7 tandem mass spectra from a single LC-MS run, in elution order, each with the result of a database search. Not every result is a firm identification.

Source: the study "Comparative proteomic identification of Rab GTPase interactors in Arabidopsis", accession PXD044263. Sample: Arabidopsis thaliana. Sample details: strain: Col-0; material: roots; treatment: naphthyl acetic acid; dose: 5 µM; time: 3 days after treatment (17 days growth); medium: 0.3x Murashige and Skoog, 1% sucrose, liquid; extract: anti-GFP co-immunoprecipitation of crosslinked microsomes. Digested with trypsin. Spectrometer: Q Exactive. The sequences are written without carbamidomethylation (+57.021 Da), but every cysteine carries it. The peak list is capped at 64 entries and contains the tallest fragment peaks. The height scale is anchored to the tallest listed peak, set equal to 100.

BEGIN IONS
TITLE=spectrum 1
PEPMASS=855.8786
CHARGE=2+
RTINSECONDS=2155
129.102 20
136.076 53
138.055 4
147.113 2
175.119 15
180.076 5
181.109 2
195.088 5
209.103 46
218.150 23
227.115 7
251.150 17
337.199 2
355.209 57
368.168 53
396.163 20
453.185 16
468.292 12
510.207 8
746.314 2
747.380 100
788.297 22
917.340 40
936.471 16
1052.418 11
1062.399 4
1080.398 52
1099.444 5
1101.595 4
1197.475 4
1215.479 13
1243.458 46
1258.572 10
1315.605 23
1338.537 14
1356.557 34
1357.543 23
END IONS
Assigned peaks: 147.113 (y(1)) | 218.150 (y(2)) | 355.209 (y(3)) | 468.292 (y(4)) | 1258.572 (y(10)) | 1315.605 (y(11)) | 396.163 (b(5)) | 453.185 (b(6)) | 510.207 (b(7)) | 788.297 (b(9)) | 917.340 (b(10)) | 1080.398 (b(11)) | 1243.458 (b(12)) | 1356.557 (b(13)) | 129.102 (y(1)-H2O) | 337.199 (y(3)-H2O) | 1062.399 (b(11)-H2O) | 1338.537 (b(13)-H2O) | 368.168 (a(5)) | 1215.479 (a(12)) | 181.109 (int HA-CO) | 195.088 (int GH) | 209.103 (int HA) | 251.150 (int LH) | 136.076 (imm Y)
ID: SGGGHGGYDEYYLHAK (high)

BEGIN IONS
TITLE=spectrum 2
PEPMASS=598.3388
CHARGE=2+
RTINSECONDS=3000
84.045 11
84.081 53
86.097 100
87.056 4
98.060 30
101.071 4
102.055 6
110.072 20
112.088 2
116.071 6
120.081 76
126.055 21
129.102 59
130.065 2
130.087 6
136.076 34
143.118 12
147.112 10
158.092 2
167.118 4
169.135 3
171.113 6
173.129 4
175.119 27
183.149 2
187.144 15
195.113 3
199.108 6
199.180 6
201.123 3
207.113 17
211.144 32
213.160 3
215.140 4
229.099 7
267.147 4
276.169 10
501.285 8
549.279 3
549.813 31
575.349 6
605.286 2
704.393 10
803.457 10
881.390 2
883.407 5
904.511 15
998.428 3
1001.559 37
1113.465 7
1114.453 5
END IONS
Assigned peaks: 175.119 (y(1)) | 276.169 (y(2)) | 575.349 (y(5)) | 704.393 (y(6)) | 803.457 (y(7)) | 904.511 (y(8)) | 1001.559 (y(9)) | 501.285 (y(9) 2+) | 549.813 (y(10) 2+) | 195.113 (b(2)) | 158.092 (y(1)-NH3) | 167.118 (a(2)) | 84.045 (imm E-H2O) | 86.097 (imm L/I) | 102.055 (imm E) | 112.088 (imm R-NH3)
ID: PPPTVESVITR (high)

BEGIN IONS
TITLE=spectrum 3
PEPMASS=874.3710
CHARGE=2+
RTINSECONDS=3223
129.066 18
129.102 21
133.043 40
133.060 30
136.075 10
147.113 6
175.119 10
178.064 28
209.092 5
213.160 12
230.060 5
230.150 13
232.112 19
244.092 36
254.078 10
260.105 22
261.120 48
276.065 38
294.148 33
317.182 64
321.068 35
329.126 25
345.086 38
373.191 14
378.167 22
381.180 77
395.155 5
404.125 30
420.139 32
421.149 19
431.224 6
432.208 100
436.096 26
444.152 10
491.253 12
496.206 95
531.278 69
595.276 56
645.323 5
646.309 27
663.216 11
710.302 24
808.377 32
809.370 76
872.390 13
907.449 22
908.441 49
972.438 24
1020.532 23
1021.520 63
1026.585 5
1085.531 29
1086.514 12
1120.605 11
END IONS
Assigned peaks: 147.113 (y(1)) | 294.148 (y(2)) | 381.180 (y(3)) | 496.206 (y(4)) | 595.276 (y(5)) | 710.302 (y(6)) | 972.438 (y(8)) | 1085.531 (y(9)) | 129.066 (b(2)) | 244.092 (b(3)) | 404.125 (b(4)) | 663.216 (b(6)) | 129.102 (y(1)-H2O) | 230.150 (y(2)-CH4SO) | 317.182 (y(3)-CH4SO) | 432.208 (y(4)-CH4SO) | 531.278 (y(5)-CH4SO) | 646.309 (y(6)-CH4SO) | 809.370 (y(7)-CH4SO) | 908.441 (y(8)-CH4SO) | 1021.520 (y(9)-CH4SO) | 373.191 (int CVL) | 378.167 (int VYD) | 420.139 (int CCV) | 436.096 (int DCC) | 491.253 (int LVYD) | 133.043 (imm C(cam)) | 136.075 (imm Y)
ID: GADCCVLVYDVN(+0.98)SM(+15.99)K (fairly high)

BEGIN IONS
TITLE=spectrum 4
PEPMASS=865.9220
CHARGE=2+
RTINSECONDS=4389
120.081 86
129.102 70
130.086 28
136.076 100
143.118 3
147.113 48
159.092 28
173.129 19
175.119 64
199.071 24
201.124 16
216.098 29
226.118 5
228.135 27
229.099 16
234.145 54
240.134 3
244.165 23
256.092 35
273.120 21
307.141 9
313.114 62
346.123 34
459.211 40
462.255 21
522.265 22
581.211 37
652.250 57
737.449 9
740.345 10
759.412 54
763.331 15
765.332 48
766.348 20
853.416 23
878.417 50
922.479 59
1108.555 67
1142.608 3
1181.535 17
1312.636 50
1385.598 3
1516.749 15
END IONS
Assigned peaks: 147.113 (y(1)) | 234.145 (y(2)) | 462.255 (y(4)) | 740.345 (y(6)) | 256.092 (b(2)) | 313.114 (b(3)) | 581.211 (b(5)) | 652.250 (b(6)) | 765.332 (b(7)) | 878.417 (b(8)) | 129.102 (y(1)-H2O) | 130.086 (y(1)-NH3) | 173.129 (int LS-CO) | 201.124 (int LS) | 136.076 (imm Y)
ID: (+26.02)-DNGMHALIIYDDLSK (fairly high)

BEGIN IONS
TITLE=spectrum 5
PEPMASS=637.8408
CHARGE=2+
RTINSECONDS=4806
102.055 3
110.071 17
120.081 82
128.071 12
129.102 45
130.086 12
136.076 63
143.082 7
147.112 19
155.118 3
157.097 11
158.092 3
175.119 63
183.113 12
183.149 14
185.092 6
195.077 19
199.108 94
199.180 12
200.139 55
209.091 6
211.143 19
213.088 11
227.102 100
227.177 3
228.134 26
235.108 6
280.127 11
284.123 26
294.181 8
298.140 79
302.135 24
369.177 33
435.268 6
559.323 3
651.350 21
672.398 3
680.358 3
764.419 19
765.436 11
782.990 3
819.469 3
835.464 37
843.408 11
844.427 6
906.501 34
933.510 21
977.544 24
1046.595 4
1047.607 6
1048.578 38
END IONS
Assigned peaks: 175.119 (y(1)) | 435.268 (y(3)) | 651.350 (y(5)) | 764.419 (y(6)) | 835.464 (y(7)) | 906.501 (y(8)) | 977.544 (y(9)) | 1048.578 (y(10)) | 227.102 (b(2)) | 298.140 (b(3)) | 369.177 (b(4)) | 158.092 (y(1)-NH3) | 209.091 (b(2)-H2O) | 280.127 (b(3)-H2O) | 128.071 (a(1)) | 199.108 (a(2)) | 143.082 (int AA) | 102.055 (imm E) | 120.081 (imm F)
ID: (+26.02)-EAAAAALSEFIR (fairly high)

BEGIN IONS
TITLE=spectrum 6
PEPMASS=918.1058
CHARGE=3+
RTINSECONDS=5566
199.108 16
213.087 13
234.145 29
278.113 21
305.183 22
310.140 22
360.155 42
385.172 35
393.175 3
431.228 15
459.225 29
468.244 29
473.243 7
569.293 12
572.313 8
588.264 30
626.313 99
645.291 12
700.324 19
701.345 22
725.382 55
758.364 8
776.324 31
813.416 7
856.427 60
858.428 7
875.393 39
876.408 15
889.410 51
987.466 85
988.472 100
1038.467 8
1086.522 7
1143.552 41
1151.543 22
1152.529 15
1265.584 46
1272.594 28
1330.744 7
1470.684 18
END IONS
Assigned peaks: 234.145 (y(2)) | 305.183 (y(3)) | 468.244 (y(4)) | 569.293 (y(5)) | 626.313 (y(6)) | 725.382 (y(7)) | 856.427 (y(8)) | 987.466 (y(9)) | 1086.522 (y(10)) | 1143.552 (y(11)) | 1272.594 (y(12)) | 473.243 (b(4)) | 572.313 (b(5)) | 701.345 (b(6)) | 758.364 (b(7)) | 889.410 (b(8)) | 988.472 (b(9)) | 1151.543 (b(10)) | 1265.584 (b(11)) | 213.087 (int PD) | 278.113 (int YN) | 360.155 (int PDF) | 393.175 (int GTYA) | 459.225 (int PDFV) | 588.264 (int PDFVE) | 645.291 (int PDFVEG)
ID: IPDFVEGMVYNP(+15.99)TEGVMMVGTYASK picked at isotope +1 (fairly high)

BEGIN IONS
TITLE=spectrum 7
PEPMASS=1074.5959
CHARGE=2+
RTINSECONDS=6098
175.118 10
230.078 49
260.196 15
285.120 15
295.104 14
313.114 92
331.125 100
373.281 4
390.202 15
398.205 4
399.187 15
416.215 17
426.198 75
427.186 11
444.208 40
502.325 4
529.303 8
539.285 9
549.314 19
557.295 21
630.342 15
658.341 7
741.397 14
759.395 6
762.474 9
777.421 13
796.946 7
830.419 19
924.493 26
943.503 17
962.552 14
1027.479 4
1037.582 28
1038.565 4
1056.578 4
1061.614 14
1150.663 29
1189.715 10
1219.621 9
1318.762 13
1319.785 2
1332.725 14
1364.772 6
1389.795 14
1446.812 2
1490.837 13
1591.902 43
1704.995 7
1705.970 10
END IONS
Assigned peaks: 260.196 (y(2)) | 373.281 (y(3)) | 502.325 (y(4)) | 762.474 (y(6)) | 962.552 (y(8)) | 1061.614 (y(9)) | 1189.715 (y(10)) | 1318.762 (y(11)) | 1389.795 (y(12)) | 1490.837 (y(13)) | 1591.902 (y(14)) | 1704.995 (y(15)) | 230.078 (b(2)) | 331.125 (b(3)) | 444.208 (b(4)) | 557.295 (b(5)) | 658.341 (b(6)) | 759.395 (b(7)) | 830.419 (b(8)) | 313.114 (b(3)-H2O) | 426.198 (b(4)-H2O) | 427.186 (b(4)-NH3) | 539.285 (b(5)-H2O) | 741.397 (b(14)-H2O 2+) | 416.215 (a(4)) | 630.342 (a(6)) | 390.202 (int LFE)
ID: N(+0.98)NTLITTAEKVEALFELIK (low); alternatively NN(+0.98)TLITTAEKVEALFELIK (low)
The doubt is over which residue is modified.